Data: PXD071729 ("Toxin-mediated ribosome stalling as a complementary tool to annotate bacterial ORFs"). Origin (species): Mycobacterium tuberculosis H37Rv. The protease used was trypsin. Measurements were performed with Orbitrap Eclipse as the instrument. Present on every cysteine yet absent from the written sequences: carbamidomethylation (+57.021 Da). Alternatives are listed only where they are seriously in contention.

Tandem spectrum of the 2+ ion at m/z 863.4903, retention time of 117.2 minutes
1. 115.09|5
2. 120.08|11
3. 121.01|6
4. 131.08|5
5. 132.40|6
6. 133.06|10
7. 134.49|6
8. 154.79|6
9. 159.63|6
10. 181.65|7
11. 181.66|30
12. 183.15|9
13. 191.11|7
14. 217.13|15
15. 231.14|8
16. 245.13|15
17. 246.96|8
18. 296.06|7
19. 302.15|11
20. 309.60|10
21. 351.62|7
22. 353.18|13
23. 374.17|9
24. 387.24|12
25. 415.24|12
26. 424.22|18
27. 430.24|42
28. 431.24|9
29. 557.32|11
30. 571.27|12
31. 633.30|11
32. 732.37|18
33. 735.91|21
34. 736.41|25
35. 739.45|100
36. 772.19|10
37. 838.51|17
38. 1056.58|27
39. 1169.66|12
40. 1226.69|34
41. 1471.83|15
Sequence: AALPFGLW(+31.99)VPVLPGTR [40%]
Precursor neutral mass: 1724.966 Da
Labelled peaks: a2+ at 115.09, imm F at 120.08, int. PF-CO at 217.13, int. PF at 245.13, int. PFG at 302.15, int. LPFG at 415.24, y4+ at 430.24, b6+ at 557.32, int. PFGLW(+31.99) at 633.30, int. PFGLW(+31.99)V at 732.37, y13++ at 735.91, y13++ M+1 at 736.41, y7+ at 739.45, y8+ at 838.51, y9+ at 1056.58, y10+ at 1169.66, y11+ at 1226.69